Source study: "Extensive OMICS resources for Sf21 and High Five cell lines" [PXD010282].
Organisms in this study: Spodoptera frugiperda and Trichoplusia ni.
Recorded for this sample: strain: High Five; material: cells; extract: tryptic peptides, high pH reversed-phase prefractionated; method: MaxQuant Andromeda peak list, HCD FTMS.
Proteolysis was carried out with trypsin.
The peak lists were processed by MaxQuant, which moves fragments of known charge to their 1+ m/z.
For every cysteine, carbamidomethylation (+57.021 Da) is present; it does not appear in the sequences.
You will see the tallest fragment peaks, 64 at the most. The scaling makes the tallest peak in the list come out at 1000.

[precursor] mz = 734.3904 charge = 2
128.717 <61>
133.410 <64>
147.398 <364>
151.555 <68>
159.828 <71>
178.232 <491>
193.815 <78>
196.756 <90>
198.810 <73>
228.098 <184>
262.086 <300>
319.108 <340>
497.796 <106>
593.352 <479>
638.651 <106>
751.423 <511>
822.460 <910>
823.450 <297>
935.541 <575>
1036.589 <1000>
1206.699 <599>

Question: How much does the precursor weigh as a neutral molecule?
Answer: 1466.766 Da; that is (m/z − 1.00728) times 2.

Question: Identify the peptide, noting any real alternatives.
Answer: TCGLTLASAPHLAR, confident, 99%

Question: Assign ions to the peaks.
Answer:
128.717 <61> n/a
133.410 <64> n/a
147.398 <364> n/a
151.555 <68> n/a
159.828 <71> n/a
178.232 <491> n/a
193.815 <78> n/a
196.756 <90> n/a
198.810 <73> n/a
228.098 <184> n/a
262.086 <300> b2
319.108 <340> b3
497.796 <106> n/a
593.352 <479> y5
638.651 <106> n/a
751.423 <511> y7
822.460 <910> y8
823.450 <297> n/a
935.541 <575> y9
1036.589 <1000> y10
1206.699 <599> y12

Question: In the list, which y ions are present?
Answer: y5, y7, y8, y9, y10 and y12.

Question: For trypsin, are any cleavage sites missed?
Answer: Zero missed sites.

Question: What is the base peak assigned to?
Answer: Peak at m/z 1036.589, assigned y10: the last 10 residues (TLASAPHLAR), charge 1+.

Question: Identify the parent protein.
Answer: General transcription factor IIH subunit (LOC118268935, A0A2H1VSI9, Spodoptera frugiperda), residues 312 to 325 (other genes whose proteins hold it: 1).